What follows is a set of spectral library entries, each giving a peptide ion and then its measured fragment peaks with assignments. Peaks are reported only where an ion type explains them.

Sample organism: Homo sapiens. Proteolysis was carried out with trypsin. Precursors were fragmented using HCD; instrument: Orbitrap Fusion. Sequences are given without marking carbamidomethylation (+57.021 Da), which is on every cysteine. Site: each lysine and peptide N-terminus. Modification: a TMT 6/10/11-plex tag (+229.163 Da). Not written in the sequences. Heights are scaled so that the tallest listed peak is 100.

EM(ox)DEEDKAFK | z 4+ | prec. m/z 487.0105
120.08 : 29 immonium F; 230.17 : 100 whole tag; 245.08 : 6 int(DE); 262.18 : 4 y2^2; 331.22 : 8 a1; 359.21 : 37 b1; 376.28 : 55 y1; 442.25 : 6 y7^3; 473.29 : 7 int(DK); 476.32 : 24 y4^2
506.25 : 19 b2; 523.34 : 32 y2; 533.84 : 27 y5^2; 557.27 : 26 b3-64; 584.33 : 4 int(EDK-18); 589.35 : 8 y6-18^2; 594.38 : 15 y3; 598.36 : 27 y6^2; 602.34 : 6 int(EDK); 621.27 : 28 b3
676.33 : 5 b7^2; 750.31 : 11 b4
Conf.: high

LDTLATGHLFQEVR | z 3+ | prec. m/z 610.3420
120.08 : 59 immonium F; 175.12 : 31 y1; 230.17 : 100 whole tag; 274.19 : 18 y2; 343.25 : 16 b1; 458.28 : 12 b2; 559.33 : 21 b3; 672.42 : 17 b4; 678.36 : 25 y5; 743.45 : 12 b5
791.44 : 18 y6; 901.52 : 17 b7
Conf.: high

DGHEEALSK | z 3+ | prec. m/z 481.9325
230.17 : 100 whole tag; 270.14 : 76 b3^2; 334.66 : 36 b4^2; 376.27 : 31 y1; 399.18 : 31 b5^2; 402.22 : 35 b2; 434.70 : 20 b6^2; 463.31 : 63 y2; 539.27 : 53 b3; 576.39 : 22 y3
647.43 : 17 y4
Conf.: high